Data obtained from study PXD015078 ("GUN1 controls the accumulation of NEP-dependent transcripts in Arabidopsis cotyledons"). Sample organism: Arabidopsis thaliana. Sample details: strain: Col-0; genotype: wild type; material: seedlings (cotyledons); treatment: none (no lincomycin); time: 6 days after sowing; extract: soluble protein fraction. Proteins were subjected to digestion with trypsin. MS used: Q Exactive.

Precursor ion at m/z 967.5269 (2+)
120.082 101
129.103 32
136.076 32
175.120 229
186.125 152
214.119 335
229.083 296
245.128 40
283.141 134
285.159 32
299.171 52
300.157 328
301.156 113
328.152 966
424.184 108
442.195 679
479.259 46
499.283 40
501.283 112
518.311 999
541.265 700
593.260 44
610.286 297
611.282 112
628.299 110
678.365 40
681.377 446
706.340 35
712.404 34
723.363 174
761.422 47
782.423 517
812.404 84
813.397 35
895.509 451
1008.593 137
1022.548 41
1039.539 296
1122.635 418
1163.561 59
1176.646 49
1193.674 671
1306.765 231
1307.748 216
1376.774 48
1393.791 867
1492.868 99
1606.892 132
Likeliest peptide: [Formyl]-EAVNVSLANLLTYPFVR
Confidence: fairly confident
PTMs: formylation on the N-terminus
Monoisotopic mass: 1933.0309 Da
Intensity explained: 89%
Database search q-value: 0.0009
Residues whose order the peaks leave open: E1-A2, P14-V16
Annotation:
* 120.082 = Imm-F
* 136.076 = Imm-Y
* 175.120 = y1+
* 186.125 = internal-VN-CO
* 214.119 = internal-VN
* 229.083 = b2+
* 245.128 = internal-PF
* 285.159 = internal-AVN
* 299.171 = internal-LAN
* 300.157 = a3+
* 328.152 = b3+
* 424.184 = b4-H2O+
* 442.195 = b4+
* 501.283 = y4-NH3+
* 518.311 = y4+
* 541.265 = b5+
* 610.286 = b6-H2O+
* 628.299 = b6+
* 681.377 = y5+
* 782.423 = y6+
* 895.509 = y7+
* 1008.593 = y8+
* 1039.539 = b10+
* 1122.635 = y9+
* 1176.646 = y10-NH3+
* 1193.674 = y10+
* 1306.765 = y11+
* 1376.774 = y12-NH3+
* 1393.791 = y12+
* 1492.868 = y13+
* 1606.892 = y14+